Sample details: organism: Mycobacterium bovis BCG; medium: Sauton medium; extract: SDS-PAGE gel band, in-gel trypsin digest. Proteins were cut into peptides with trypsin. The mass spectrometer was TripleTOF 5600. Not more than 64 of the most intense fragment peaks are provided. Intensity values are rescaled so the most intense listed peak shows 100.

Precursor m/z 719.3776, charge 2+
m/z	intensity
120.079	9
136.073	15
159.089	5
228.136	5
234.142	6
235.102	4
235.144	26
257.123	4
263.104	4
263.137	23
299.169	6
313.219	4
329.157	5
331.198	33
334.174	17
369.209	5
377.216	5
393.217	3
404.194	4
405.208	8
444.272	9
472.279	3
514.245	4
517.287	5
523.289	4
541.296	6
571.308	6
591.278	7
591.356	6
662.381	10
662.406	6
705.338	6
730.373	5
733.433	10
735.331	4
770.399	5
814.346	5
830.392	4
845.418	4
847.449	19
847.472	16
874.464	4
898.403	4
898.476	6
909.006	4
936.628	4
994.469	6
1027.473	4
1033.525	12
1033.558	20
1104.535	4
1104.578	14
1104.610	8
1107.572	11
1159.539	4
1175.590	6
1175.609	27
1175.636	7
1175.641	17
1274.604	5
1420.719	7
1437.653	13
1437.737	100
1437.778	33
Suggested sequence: YVAAWNAAFLPSK, high
Modifications: none | Elemental formula: C70H100N16O17 | Mass error: -3.2 ppm | Intensity explained: 63% | Bonds covered: 10 of 12 | Order not fixed by the main ion series: Y1-V2, S12-K13
Peak assignments: 1437.74: p; 331.20: y(3); 1175.61: y(11); 235.14: a(2); 263.14: b(2); 1033.56: y(9); 334.17: b(3); 847.47: y(8); 136.07: Imm-Y; 1104.58: y(10); 1107.57: b(10); 733.43: y(7); 662.38: y(6); 444.27: y(4); 120.08: Imm-F; 405.21: b(4); 591.28: b(5); 591.36: y(5); 994.47: b(9); 234.14: y(2); 705.34: b(6); 517.29: y(9)^2+; 329.16: internal AAW; 159.09: Imm-W; 377.22: a(4); 1274.60: b(12)-NH3; 257.12: internal NAA; 404.19: internal NAAF; 830.39: b(8)-NH3